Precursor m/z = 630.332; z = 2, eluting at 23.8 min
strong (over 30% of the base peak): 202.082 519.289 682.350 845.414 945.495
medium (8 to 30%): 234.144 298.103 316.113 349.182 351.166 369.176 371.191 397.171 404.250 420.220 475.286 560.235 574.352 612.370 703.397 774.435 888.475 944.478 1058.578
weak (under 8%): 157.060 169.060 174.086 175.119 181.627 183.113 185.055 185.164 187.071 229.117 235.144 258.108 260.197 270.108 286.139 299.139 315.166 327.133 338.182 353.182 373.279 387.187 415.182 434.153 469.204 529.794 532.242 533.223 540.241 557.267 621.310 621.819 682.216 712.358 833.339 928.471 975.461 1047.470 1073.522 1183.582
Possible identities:
  SNIGNAEVAGLSK [confident]
Modifications: none; Chemical formula: C52H90N16O20; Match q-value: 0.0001; Protein's organism: Saccharomyces cerevisiae
Peak assignments: 174.086 = a2, 185.055 = b2-NH3, 202.082 = b2, 234.144 = y2, 315.166 = b3, 371.191 = AEVA internal, 404.250 = y4, 469.204 = b5-NH3, 475.286 = y5, 529.794 = y11++, 540.241 = b6-NH3, 557.267 = b6, 574.352 = y6, 621.819 = p-NH3++, 703.397 = y7, 774.435 = y8, 888.475 = y9, 928.471 = y10-NH3, 945.495 = y10, 1058.578 = y11
Probable second peptide in the scan: EGEVYYVASSR, charge 2, m/z 630.30; its peaks: 175.119 = y1, 187.071 = b2, 316.113 = b3, 349.182 = y3, 415.182 = b4, 420.220 = y4, 519.289 = y5, 682.350 = y6, 845.414 = y7, 944.478 = y8, 1073.522 = y9

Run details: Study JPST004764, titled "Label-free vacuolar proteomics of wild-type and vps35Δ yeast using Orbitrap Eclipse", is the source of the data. Species: Saccharomyces cerevisiae. Sample conditions: strain: BY4741; material: isolated vacuoles; genotype: vps35 deletion; time: stationary phase. Protease for the digest: trypsin. The peptide ions were fragmented by HCD; the mass spectrometer was Orbitrap Eclipse.